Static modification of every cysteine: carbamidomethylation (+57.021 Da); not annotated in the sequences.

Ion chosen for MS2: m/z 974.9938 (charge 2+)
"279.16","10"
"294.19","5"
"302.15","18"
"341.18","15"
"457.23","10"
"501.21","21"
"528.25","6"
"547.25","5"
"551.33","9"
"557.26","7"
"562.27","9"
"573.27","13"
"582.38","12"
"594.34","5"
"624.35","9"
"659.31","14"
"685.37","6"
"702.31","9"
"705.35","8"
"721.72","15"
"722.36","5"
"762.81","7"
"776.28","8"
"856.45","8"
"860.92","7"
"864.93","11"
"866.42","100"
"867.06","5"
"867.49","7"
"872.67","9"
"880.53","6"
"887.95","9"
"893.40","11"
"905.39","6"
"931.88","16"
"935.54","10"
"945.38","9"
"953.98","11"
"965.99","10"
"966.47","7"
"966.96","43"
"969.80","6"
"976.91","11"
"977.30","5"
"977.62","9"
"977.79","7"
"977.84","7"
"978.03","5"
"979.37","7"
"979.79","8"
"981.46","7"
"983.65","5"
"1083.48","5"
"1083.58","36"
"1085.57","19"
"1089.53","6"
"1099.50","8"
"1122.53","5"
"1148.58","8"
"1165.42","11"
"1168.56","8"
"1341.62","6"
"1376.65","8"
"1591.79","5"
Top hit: [+42.0106]-AQVLRGTVTDFPGFNER (fairly high, 90%)
PTMs: acetylation on the N-terminus
Share of listed intensity explained: 31%
Bond coverage: 5 of 16
Measured neutral mass: 1947.973 Da
Order not fixed by the main ion series: A1-V3, L4-V8, F11-E16
Ions assigned: 866.42 -> y7, 981.46 -> y8, 341.18 -> b3, 867.49 -> b8, 1083.58 -> b10, 887.95 -> b16^2, 702.31 -> y6-17, 1591.79 -> y14-17, 965.99 -> parent-18^2, 966.47 -> parent-17^2, 302.15 -> int. FPG

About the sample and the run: Sample origin: Ovis aries. The proteins had been digested by trypsin. Run on timsTOF Pro.